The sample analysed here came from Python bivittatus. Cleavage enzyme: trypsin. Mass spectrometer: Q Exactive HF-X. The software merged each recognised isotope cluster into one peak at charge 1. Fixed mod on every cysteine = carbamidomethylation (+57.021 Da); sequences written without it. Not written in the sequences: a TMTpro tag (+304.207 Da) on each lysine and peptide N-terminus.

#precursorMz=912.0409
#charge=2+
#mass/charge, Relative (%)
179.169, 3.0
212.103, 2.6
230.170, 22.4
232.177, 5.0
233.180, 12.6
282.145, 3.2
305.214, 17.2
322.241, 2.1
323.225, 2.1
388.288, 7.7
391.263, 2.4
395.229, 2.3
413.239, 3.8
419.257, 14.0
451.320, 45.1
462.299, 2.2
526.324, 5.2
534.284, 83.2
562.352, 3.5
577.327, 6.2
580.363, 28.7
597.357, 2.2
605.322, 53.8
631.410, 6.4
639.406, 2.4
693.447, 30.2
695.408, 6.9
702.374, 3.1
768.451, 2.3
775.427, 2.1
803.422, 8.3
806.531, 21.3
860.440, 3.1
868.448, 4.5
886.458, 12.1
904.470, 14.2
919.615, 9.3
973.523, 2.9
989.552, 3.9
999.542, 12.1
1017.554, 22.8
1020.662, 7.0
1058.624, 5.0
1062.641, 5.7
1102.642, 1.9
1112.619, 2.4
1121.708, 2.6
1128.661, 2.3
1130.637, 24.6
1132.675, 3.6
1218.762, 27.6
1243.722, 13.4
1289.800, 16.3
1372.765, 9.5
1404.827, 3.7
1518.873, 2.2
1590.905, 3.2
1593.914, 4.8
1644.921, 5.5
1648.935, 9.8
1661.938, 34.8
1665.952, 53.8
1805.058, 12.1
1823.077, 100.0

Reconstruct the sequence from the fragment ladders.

Precursor m/z 912.0409 at 2+ works out to 1822.067 Da neutral mass.

With water plus a proton (19.018) as the starting point, the y ladder from the C-terminus reads:
y1 451.320: +432.302 = K(+304.21)
y2 580.363: +129.043 = E
y3 693.447: +113.084 = L/I
y4 806.531: +113.084 = L/I
y5 919.615: +113.084 = L/I
y6 1020.662: +101.047 = T
y7 1121.708: +101.046 = T
y8 1218.762: +97.054 = P
y9 1289.800: +71.038 = A
y10 1404.827: +115.027 = D
MH+ minus the last y ion: 418.25 = N with the terminal +304.21

b series from the N-terminal end, starting value H+ (1.007):
b1 419.257: +418.250 = N with the terminal +304.21
b2 534.284: +115.027 = D
b3 605.322: +71.038 = A
b4 702.374: +97.052 = P
b5 803.422: +101.048 = T
b6 904.470: +101.048 = T
b7 1017.554: +113.084 = L/I
b8 1130.637: +113.083 = L/I
b9 1243.722: +113.085 = L/I
b10 1372.765: +129.043 = E
Step from the final b ion to the whole peptide (MH+ - H2O): 432.30 = K(+304.21)

NDAPTTLLLEK is the matched peptide, and its calculated mass is 1822.070 Da. These steps cannot tell L from I.

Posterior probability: 0.99
Fragment annotation: 305.214 whole tag; 391.263 a1; 413.239 int PTTL; 419.257 b1; 451.320 y1; 526.324 int PTTLL; 534.284 b2; 562.352 y2-H2O; 577.327 a3; 580.363 y2; 605.322 b3; 639.406 int PTTLLL; 693.447 y3; 702.374 b4; 775.427 a5; 803.422 b5; 806.531 y4; 886.458 b6-H2O; 904.470 b6; 919.615 y5; 999.542 b7-H2O; 1017.554 b7; 1020.662 y6; 1102.642 a8; 1112.619 b8-H2O; 1121.708 y7; 1130.637 b8; 1218.762 y8; 1243.722 b9; 1289.800 y9; 1372.765 b10; 1404.827 y10; 1823.077 precursor